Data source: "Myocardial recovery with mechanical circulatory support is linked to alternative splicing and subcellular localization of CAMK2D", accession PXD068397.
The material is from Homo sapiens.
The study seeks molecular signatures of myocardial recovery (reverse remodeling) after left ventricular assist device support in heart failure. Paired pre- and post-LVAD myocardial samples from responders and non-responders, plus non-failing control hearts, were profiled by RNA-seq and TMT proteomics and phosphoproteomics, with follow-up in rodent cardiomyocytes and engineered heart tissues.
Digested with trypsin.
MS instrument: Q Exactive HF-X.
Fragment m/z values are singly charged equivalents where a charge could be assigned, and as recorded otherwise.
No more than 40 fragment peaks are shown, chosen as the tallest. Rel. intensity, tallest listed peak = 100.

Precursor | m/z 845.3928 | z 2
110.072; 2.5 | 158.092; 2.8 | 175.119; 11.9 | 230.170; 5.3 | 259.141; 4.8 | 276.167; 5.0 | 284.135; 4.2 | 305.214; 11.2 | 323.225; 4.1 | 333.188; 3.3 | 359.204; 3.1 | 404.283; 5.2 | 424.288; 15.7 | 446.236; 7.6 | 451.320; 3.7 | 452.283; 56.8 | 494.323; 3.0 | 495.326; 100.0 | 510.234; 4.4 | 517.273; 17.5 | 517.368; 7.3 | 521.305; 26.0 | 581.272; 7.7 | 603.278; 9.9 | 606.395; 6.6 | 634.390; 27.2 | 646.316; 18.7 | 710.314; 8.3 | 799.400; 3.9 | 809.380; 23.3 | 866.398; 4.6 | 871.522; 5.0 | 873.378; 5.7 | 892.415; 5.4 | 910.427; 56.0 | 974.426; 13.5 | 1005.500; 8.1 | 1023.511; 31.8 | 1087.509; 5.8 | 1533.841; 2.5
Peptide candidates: {"[TMTpro]-FC[Trioxidation]LTYEASM[Oxidation]TR": "fairly high, 90%"}
Modified residues: a TMTpro tag on the N-terminus, trioxidation on C2 and oxidation on M9; Chemical formula: C65[13C]7H113N15[15N]2O25S2; Calculated mass: 1688.7710 Da; Share of listed intensity explained: 59%; Backbone bonds with an ion: 9 of 10; Measured neutral mass: 1688.771 Da
Identified fragments: 175.119 (y1), 276.167 (y2), 510.234 (y4), 581.272 (y5), 710.314 (y6), 873.378 (y7), 974.426 (y8), 1087.509 (y9), 452.283 (b1), 603.278 (b2), 158.092 (y1-NH3), 259.141 (y2-NH3), 359.204 (y3-CH4SO), 446.236 (y4-CH4SO), 517.273 (y5-CH4SO), 646.316 (y6-CH4SO), 809.380 (y7-CH4SO), 910.427 (y8-CH4SO), 1023.511 (y9-CH4SO), 799.400 (b4-H2O), 424.288 (a1), 305.214 (intact tag)